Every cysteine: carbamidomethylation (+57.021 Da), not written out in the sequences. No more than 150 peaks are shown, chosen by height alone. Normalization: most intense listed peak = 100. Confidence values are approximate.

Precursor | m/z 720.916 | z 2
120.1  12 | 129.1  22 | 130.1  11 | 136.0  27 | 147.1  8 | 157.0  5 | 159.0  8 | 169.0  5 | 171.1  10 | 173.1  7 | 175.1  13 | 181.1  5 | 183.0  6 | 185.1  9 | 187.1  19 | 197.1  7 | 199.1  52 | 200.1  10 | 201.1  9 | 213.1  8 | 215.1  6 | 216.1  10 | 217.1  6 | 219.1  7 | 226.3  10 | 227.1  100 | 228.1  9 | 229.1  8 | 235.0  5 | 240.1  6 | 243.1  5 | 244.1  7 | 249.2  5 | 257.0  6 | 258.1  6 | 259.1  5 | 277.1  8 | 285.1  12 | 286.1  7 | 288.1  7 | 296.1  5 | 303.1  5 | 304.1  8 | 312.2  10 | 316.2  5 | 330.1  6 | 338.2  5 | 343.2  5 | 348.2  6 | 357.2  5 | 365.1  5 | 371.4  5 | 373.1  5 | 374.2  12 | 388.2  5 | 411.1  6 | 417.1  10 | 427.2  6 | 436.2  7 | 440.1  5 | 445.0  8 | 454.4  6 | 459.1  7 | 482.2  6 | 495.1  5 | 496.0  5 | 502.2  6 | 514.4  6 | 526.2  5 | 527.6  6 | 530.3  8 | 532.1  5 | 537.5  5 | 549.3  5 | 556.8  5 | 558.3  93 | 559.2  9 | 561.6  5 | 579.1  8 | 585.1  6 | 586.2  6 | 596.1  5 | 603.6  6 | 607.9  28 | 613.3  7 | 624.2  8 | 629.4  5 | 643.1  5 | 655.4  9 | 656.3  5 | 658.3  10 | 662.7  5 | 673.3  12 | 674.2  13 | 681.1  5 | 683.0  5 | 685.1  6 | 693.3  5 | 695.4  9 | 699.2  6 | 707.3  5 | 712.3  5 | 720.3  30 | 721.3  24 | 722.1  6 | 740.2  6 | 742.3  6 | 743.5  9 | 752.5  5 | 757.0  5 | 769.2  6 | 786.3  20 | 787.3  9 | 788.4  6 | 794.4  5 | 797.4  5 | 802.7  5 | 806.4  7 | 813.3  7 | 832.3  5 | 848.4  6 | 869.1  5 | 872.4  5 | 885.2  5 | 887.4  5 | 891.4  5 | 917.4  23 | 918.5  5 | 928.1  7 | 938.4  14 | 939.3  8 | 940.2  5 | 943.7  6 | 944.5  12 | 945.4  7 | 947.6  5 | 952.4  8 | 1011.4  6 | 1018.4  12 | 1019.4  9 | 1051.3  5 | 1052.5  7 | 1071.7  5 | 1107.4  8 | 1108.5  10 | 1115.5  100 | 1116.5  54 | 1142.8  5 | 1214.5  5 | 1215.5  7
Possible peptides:
1. LLVPTMQQLLER (99%)
Molecular formula: C64H113N17O18S; Theoretical neutral mass: 1439.8170 Da; Explained intensity: 38%; Source protein: Nuclear pore complex protein Nup153 (Nup153, Q9VXE6); Species: Drosophila melanogaster
Interpreted peaks: y_1 175.1; y_2 304.1; y_3 417.1; y_4 530.3; y_5 658.3; y_6 786.3; y_7 917.4; y_8 1018.4; y_9 1115.5; y_9++ 558.3; y_10 1214.5; y_10++ 607.9; b_2 227.1; y_1-H2O 157.0; a_2 199.1; b_6 or y_11-H2O++ 655.4; y_6 isotope 787.3; y_7 isotope 918.5; y_8 isotope 1019.4; y_9 isotope 1116.5

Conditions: The study covers Drosophila melanogaster and Homo sapiens. Peptides were produced with trypsin as the protease. Measurements were performed with Orbitrap Fusion as the instrument. The fragment scans are low resolution (about ±0.5 m/z).